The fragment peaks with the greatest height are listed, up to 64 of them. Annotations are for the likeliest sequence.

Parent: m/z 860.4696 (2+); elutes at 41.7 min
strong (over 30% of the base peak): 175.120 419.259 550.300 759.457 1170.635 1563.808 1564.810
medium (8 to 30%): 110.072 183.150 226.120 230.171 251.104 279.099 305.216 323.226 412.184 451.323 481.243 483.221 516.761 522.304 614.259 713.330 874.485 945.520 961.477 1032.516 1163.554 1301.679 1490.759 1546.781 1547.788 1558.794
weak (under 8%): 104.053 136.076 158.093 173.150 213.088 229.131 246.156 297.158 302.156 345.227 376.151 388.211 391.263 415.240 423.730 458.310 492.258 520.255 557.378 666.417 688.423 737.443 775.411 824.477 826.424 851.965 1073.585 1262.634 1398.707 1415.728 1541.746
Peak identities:
y1 +R 175.120
y2 +A 246.156
y3 +V 345.227
y4 +L 458.310
y5 +V 557.378
y6 +M 688.423
y7 +A 759.457
y8 +D 874.485
y9 +A 945.520
y10 +Q 1073.585
y11 +P 1170.635
y12 +M 1301.679
b1 +(tmtpro)-N 419.259
b2 +M 550.300
b4 +PQ 775.411
b6 +AD 961.477
b7 +A 1032.516
b8 +M 1163.554
b9 +V 1262.634
y1-NH3 158.093
y2-NH3 229.131
a1 391.263
a2 522.304
internal PQ 226.120
internal PQA 297.158
internal AMV 302.156
internal PQAD 412.184
internal AMVL 415.240
internal PQADA 483.221
internal PQADAM 614.259
M immonium 104.053
intact tag 305.216
Best hit: (tmtpro)-NMPQADAMVLVAR
Probability correct: 99%
Modified residues: a TMTpro tag on the N-terminus
Chemical formula: C67[13C]7H127N19[15N]2O21S2
Precursor error: +6.6 ppm
Explained intensity: 57%
Organism: Mus musculus
Neutral mass: 1718.925 Da
Residues the ladder does not order: none

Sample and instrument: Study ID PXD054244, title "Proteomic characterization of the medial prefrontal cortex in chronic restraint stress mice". Organism(s): Mus musculus. Experimental condition: material: medial prefrontal cortex. Proteins were cut into peptides with trypsin. Acquisition instrument: Orbitrap Fusion Lumos.